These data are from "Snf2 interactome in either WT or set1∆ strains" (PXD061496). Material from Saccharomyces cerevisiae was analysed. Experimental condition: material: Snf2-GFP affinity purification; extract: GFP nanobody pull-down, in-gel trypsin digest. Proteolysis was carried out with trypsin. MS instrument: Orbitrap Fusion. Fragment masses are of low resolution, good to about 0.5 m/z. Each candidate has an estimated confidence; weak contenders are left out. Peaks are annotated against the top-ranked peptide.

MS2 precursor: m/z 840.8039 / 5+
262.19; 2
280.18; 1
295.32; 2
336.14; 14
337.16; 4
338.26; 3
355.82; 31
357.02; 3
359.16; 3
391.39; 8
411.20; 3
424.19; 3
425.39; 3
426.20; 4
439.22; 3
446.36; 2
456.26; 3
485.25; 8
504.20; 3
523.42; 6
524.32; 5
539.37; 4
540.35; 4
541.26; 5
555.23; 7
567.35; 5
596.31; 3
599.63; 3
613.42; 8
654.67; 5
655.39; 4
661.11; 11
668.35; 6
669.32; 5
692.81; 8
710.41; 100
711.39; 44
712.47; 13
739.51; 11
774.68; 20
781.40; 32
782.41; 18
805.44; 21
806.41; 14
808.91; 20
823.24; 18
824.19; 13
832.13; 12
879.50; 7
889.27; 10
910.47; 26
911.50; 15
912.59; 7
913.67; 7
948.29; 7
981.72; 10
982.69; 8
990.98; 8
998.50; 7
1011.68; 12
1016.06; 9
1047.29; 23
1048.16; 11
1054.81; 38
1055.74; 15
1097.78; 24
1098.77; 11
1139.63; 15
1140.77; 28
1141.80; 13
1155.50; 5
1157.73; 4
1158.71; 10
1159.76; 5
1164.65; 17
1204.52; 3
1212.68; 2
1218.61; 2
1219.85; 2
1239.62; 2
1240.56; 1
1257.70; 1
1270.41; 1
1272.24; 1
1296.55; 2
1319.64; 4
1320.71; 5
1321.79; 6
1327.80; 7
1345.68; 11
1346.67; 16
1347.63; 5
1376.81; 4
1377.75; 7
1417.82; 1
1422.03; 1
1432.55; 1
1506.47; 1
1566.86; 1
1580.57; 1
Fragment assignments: y3 +FYR at 485.25, y4 +Q at 613.42, y5 +P at 710.41, y5(2+) at 355.82, y6 +A at 781.40, y6(2+) at 391.39, y7 +E at 910.47, y11 at 1320.71, y13(2+) +VK at 774.68, y15(2+) +ND at 889.27, y27(3+) at 1016.06, b3 +NPF at 359.16, b10 at 1155.50, b11 +G at 1212.68, b18(2+) at 990.98, b22(3+) at 808.91, b25(2+) +NDV at 1376.81, b30(3+) at 1097.78, b31(3+) +E at 1140.77, y4-17 at 596.31, y11(2+) or b18(3+) at 661.11, y14(2+) or y22(3+) at 832.13, y5 M+1 at 711.39, y6 M+1 at 782.41, y7 M+1 at 911.50
Best match: NPFNKPNIETGENHN(deam)GQ(deam)SISNENDVKPISIEAPQFYR
ID confidence: 20%
Could also be: NPFNKPNIETGEN(deam)HN(deam)GQSISNENDVKPISIEAPQFYR, probability 10%; NPFNKPNIETGENHN(deam)GQSISNEN(deam)DVKPISIEAPQFYR, probability 10%; NPFNKPN(deam)IETGENHN(deam)GQSISNENDVKPISIEAPQFYR, probability 10%; anything else, probability 50%
Positional isomers that this scan does not fully resolve.